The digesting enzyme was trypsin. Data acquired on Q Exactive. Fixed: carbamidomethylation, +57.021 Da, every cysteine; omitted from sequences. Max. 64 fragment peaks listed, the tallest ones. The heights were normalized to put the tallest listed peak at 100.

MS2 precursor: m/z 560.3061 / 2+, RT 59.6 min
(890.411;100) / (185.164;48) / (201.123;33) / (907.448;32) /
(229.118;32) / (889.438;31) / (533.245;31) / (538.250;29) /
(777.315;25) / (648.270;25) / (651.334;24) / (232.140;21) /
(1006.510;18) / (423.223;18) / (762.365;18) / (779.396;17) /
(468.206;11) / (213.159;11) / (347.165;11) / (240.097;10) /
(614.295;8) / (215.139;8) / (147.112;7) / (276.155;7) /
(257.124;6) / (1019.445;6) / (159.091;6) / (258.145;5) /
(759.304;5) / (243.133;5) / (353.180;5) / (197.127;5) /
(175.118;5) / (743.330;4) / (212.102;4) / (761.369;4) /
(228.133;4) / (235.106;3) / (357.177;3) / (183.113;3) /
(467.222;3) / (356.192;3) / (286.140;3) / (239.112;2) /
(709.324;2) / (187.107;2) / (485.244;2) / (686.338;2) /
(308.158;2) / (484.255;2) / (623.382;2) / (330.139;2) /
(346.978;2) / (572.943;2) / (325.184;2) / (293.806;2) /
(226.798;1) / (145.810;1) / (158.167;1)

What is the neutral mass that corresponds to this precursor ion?
The m/z less the proton mass (1.00728), all multiplied by 2, is 1118.598 Da.

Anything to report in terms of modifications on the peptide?
Negative.

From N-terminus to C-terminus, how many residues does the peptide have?
Its length is 9 residues.

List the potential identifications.
#1 IVQQLDFEK	99%

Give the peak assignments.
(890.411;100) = ? / (185.164;48) = a2 / (201.123;33) = internal-LD-CO / (907.448;32) = y7 /
(229.118;32) = internal-LD / (889.438;31) = y7-H2O / (533.245;31) = ? / (538.250;29) = y4 /
(777.315;25) = ? / (648.270;25) = ? / (651.334;24) = y5 / (232.140;21) = ? /
(1006.510;18) = y8 / (423.223;18) = y3 / (762.365;18) = y6-NH3 / (779.396;17) = y6 /
(468.206;11) = ? / (213.159;11) = b2 / (347.165;11) = ? / (240.097;10) = ? /
(614.295;8) = ? / (215.139;8) = ? / (147.112;7) = y1 / (276.155;7) = y2 /
(257.124;6) = internal-QQ / (1019.445;6) = ? / (159.091;6) = ? / (258.145;5) = y2-H2O /
(759.304;5) = ? / (243.133;5) = ? / (353.180;5) = ? / (197.127;5) = ? /
(175.118;5) = ? / (743.330;4) = ? / (212.102;4) = ? / (761.369;4) = ? /
(228.133;4) = internal-VQ / (235.106;3) = ? / (357.177;3) = internal-QLD / (183.113;3) = ? /
(467.222;3) = ? / (356.192;3) = internal-VQQ / (286.140;3) = ? / (239.112;2) = ? /
(709.324;2) = ? / (187.107;2) = ? / (485.244;2) = ? / (686.338;2) = ? /
(308.158;2) = ? / (484.255;2) = ? / (623.382;2) = ? / (330.139;2) = ? /
(346.978;2) = ? / (572.943;2) = ? / (325.184;2) = ? / (293.806;2) = ? /
(226.798;1) = ? / (145.810;1) = ? / (158.167;1) = ?

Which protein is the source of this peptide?
Protocadherin Fat 1 (FAT1, Q14517), residues 985 to 993.

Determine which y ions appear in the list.
y1, y2, y3, y4, y5, y6, y7 and y8.